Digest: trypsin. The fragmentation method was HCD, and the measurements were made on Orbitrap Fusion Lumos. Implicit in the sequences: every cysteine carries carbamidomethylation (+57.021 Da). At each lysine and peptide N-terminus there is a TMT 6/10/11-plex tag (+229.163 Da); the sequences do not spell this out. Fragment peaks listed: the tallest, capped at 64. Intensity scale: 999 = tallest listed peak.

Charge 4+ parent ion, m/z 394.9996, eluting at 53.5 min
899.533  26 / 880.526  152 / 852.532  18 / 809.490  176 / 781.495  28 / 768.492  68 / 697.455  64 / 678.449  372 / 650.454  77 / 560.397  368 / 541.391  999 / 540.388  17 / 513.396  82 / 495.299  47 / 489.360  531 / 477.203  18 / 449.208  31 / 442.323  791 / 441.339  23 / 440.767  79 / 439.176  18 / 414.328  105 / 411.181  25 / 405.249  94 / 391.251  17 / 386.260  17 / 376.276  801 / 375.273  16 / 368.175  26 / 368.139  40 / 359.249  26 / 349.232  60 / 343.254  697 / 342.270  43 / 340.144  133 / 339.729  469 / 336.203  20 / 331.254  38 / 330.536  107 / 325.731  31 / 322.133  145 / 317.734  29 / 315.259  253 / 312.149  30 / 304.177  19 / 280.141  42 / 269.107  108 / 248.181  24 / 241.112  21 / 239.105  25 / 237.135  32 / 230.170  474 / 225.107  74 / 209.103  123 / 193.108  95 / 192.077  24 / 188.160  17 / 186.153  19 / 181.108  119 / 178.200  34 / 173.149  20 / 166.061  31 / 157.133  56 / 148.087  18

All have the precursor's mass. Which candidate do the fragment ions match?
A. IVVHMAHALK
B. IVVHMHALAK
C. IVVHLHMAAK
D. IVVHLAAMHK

Answer: A (IVVHMAHALK). Matched b and y ions by option: 16 for A, 11 for B, 7 for C and 7 for D.

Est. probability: 0.99
Marked peaks:
- AH-CO internal, 181.108
- AH internal, 209.103
- cleaved tag, 230.170
- VH internal, 237.135
- HM-CO internal, 241.112
- HM internal, 269.107
- AHA internal, 280.141
- a1, 315.259
- VVH internal, 336.203
- b4++, 339.729
- HMA internal, 340.144
- b1, 343.254
- y4++, 349.232
- y1-NH3, 359.249
- VHM internal, 368.175
- y1, 376.276
- b5++, 405.249
- MAHA internal, 411.181
- a2, 414.328
- b6++, 440.767
- b2, 442.323
- HMAH internal, 477.203
- y2, 489.360
- a3, 513.396
- b3, 541.391
- y3, 560.397
- a4, 650.454
- b4, 678.449
- y4, 697.455
- y5, 768.492
- a5, 781.495
- b5, 809.490
- a6, 852.532
- b6, 880.526
- y6, 899.533